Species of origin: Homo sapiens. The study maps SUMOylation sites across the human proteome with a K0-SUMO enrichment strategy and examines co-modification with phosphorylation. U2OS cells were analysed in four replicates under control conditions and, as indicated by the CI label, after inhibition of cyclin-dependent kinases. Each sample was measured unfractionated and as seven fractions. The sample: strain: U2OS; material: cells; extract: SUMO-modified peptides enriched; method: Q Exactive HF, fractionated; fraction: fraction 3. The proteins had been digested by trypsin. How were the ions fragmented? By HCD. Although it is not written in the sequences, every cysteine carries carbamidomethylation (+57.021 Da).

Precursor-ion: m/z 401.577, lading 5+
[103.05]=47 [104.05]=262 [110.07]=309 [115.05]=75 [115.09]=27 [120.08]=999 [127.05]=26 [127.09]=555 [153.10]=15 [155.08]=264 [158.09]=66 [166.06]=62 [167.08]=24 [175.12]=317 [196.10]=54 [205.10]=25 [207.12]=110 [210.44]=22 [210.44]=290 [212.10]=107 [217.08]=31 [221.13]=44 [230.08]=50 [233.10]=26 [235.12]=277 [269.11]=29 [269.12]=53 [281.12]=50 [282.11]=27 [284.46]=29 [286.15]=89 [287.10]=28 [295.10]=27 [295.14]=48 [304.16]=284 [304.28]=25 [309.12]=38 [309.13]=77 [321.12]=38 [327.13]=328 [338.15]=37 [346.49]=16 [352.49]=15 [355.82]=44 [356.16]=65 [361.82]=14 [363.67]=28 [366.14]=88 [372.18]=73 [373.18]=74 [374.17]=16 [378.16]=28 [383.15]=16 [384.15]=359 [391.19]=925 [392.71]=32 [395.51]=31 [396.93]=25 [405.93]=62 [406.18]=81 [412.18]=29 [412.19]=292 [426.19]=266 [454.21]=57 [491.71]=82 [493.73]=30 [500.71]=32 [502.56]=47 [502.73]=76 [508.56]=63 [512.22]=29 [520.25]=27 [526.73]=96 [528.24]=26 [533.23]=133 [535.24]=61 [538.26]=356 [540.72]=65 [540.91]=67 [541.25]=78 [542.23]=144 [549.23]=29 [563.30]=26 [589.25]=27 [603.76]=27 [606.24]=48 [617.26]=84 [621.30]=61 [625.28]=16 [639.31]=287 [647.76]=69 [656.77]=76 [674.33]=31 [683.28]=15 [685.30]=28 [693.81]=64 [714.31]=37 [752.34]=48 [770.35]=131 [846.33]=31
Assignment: GPGGDPHHMNPHMTFSER
How sure: firm, 99%
Monoisotopic mass: 2002.8526 Da
Matched intensity: 73%
Bond coverage: 15 of 17
Protein: Transcription factor 20 (TCF20, Q9UGU0)
Location: 1025-1042
Precursor neutral mass: 2002.849 Da
Stretches of unproven order: G1-P2, M9-N10
What each peak is:
ion	m/z
imm(M)	104.05
imm(H)	110.07
int. GG	115.05
imm(F)	120.08
a2	127.09
b2	155.08
y1-17	158.09
y1	175.12
y3^2	196.10
int. MT-28	205.10
int. PH-28	207.12
b3	212.10
int. SE	217.08
int. GGD	230.08
int. MT	233.10
int. PH	235.12
int. HM	269.11
b4	269.12
y2-18	286.15
y2	304.16
int. PGGD	327.13
a5	356.16
b5-18	366.14
int. PHH	372.18
y3-18	373.18
y3-17	374.17
b8^2	378.16
int. HMN	383.15
b5	384.15
y3	391.19
b12^3	412.18
y7^2	454.21
y8-18^2	493.73
b10^2	500.71
y8^2	502.73
y12^3	508.56
y4-18	520.25
y4	538.26
b11-17^2	540.72
y13^3	540.91
y13^3 13C	541.25
b11^2	549.23
y16^3	617.26
y5-18	621.30
y10^2	625.28
y5	639.31
b13^2	683.28
y11^2	693.81
int. PHHMNP	714.31
y6-18	752.34
y6	770.35